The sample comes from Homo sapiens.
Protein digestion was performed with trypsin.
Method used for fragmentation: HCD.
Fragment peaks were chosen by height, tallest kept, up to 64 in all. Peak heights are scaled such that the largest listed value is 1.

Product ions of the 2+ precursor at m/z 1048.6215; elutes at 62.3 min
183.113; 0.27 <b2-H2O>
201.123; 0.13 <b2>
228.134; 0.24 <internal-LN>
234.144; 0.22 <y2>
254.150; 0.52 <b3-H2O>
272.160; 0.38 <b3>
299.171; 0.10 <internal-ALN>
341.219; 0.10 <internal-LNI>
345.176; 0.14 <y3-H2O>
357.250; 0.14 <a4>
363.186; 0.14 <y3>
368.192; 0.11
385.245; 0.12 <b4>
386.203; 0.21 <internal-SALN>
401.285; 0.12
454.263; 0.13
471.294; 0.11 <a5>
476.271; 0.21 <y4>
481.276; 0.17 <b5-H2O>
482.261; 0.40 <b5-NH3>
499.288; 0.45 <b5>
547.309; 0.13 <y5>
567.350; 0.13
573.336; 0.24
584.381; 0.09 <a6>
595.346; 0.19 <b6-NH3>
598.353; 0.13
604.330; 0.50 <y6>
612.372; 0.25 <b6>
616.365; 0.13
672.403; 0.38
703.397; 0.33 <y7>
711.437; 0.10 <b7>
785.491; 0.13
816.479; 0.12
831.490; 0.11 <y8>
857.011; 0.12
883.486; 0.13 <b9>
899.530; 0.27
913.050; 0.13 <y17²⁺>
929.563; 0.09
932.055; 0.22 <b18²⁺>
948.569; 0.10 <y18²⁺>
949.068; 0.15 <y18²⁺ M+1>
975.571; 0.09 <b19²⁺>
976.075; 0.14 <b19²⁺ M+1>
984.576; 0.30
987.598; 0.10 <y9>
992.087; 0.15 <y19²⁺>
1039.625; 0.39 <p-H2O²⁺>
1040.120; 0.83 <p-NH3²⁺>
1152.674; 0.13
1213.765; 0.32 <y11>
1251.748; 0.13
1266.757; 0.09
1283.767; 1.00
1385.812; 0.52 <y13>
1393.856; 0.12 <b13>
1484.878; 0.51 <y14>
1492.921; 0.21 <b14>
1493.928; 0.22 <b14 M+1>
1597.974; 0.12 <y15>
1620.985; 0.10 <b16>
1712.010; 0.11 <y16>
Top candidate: ISALNIVGDLLRKVGALESK (0.99)
Modifications: none
Precursor mass error: -3.8 ppm
Intensity explained: 73%
Bond coverage: 17 of 19
Measured neutral mass: 2095.228 Da
Order taken from the database: G8-D9